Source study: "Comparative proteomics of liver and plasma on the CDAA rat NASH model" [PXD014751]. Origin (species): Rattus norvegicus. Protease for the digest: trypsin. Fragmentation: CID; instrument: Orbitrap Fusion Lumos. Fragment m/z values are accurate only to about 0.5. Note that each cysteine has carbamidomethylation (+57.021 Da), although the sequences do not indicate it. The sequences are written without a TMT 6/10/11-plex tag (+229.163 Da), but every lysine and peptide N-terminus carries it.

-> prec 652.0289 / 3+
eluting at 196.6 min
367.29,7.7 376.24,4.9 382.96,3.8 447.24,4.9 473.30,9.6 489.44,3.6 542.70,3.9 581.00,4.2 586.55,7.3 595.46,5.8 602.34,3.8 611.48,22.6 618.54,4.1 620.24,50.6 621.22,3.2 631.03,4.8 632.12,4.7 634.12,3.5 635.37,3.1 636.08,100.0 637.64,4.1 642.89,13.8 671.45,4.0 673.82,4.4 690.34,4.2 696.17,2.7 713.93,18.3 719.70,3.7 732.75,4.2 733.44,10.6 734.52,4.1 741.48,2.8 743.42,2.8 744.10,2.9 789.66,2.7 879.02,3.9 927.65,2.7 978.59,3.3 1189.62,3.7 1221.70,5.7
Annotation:
| m/z | ion |
|---|---|
| 376.24 | y1 |
| 473.30 | y2 |
| 733.44 | y4 |
| 367.29 | y4^2+ |
| 978.59 | b6 |
| 1221.70 | b8 |
| 611.48 | b8^2+ |
| 741.48 | b10^2+ |
| 734.52 | y4 iso1 |
Putative peptide: IFLM[Oxidation]DLNEPYPK
Conf.: 0.99
Could also be: -
Formula: C86[13C]8H146N16[15N]2O24S
Theoretical neutral mass: 1953.0687 Da
Precursor mass error: -2.0 ppm
Share of listed intensity explained: 20%
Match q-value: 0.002
From protein: Serum paraoxonase/lactonase 3 (Pon3, Q68FP2)
Protein positions: 85-96
Order not shown by the fragments: I1-L6, N7-E8, P9-Y10